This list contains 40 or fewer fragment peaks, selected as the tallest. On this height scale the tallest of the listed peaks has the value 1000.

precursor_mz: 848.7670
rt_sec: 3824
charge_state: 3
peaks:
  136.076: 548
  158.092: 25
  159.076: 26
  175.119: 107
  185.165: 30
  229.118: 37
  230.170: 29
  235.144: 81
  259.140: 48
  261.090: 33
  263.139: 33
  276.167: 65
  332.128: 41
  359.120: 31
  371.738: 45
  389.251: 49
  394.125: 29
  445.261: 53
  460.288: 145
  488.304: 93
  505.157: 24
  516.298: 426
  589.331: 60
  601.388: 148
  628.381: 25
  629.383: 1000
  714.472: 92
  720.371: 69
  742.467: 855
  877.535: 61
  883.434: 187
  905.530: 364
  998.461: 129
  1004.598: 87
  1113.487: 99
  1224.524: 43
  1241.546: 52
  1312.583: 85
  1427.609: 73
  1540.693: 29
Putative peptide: (+229.16)-GTGALIYVIDAQDDYMEALTR
Confidence: high
Calculated mass: 2543.2780 Da | Error: +0.4 ppm | Matched intensity: 98% | Bonds covered: 18 of 20 | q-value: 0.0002 | Source protein: Ras-related GTP-binding protein (Rragc, A0ABK0LH83) | Residues: 170-190 | Organism: Rattus norvegicus | Observed mass: 2543.279 Da | Stretches of unproven order: G1-G3
Annotated peaks:
* 136.076 = Imm-Y
* 158.092 = y1-17
* 159.076 = internal TG
* 175.119 = y1
* 229.118 = internal ID
* 230.170 = whole tag
* 235.144 = internal YV-28
* 259.140 = y2-17
* 261.090 = internal ME
* 263.139 = internal YV
* 276.167 = y2
* 332.128 = internal MEA
* 359.120 = internal QDD
* 389.251 = y3
* 394.125 = internal DDY
* 445.261 = b3
* 460.288 = y4
* 488.304 = a4
* 516.298 = b4
* 589.331 = y5
* 601.388 = a5
* 629.383 = b5
* 714.472 = a6
* 720.371 = y6
* 742.467 = b6
* 877.535 = a7
* 883.434 = y7
* 905.530 = b7
* 998.461 = y8
* 1004.598 = b8
* 1113.487 = y9
* 1224.524 = y10-17
* 1241.546 = y10
* 1312.583 = y11
* 1427.609 = y12
* 1540.693 = y13

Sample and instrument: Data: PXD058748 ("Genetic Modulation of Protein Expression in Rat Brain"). The sample was sourced from Rattus norvegicus. Experimental condition: material: whole brain. Proteolysis was carried out with trypsin. The measurements used Orbitrap Fusion as the mass spectrometer and HCD for fragmentation.